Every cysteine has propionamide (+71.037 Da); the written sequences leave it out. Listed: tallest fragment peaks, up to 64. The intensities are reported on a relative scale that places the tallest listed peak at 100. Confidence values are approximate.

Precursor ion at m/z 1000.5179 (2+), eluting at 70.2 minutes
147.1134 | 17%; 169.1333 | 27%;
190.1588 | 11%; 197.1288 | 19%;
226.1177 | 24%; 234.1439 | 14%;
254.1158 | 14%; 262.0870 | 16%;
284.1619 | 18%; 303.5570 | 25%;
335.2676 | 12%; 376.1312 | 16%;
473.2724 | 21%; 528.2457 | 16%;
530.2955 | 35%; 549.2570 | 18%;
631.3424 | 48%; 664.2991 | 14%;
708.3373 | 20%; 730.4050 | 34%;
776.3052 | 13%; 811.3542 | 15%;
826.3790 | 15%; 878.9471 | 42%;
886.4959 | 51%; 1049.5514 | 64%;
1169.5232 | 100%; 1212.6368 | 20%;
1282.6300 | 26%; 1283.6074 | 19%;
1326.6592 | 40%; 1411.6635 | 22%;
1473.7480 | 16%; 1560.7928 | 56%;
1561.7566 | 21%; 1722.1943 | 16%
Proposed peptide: ATAPVSFNYYGVVTGPAASK (very likely)
Modified residues: none
Formula: C92H138N22O28
Theoretical neutral mass: 1999.0051 Da
Precursor error: +8.1 ppm
Matched intensity: 59%
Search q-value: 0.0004
Measured neutral mass: 1999.021 Da
Order taken from the database: A1-A3, P4-V5, G11-V12, P16-A18
Annotated peaks:
| m/z | ion |
|---|---|
| 147.1134 | y1 |
| 169.1333 | int PV-CO |
| 197.1288 | int PV |
| 226.1177 | b3-H2O |
| 234.1439 | y2 |
| 284.1619 | int PVS |
| 473.2724 | y5 |
| 530.2955 | y6 |
| 631.3424 | y7 |
| 708.3373 | int PVSFNY |
| 730.4050 | y8 |
| 878.9471 | y17++ |
| 886.4959 | y10 |
| 1049.5514 | y11 |
| 1212.6368 | y12 |
| 1326.6592 | y13 |
| 1473.7480 | y14 |
| 1560.7928 | y15 |

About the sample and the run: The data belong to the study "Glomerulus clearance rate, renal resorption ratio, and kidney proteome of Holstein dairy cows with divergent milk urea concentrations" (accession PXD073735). Organism: Bos taurus. Conditions of this sample: strain: German Holstein; material: kidney cortex and medulla; medium: total mixed ration, 15% crude protein. Proteolysis: trypsin. MS/MS acquired on Q Exactive HF.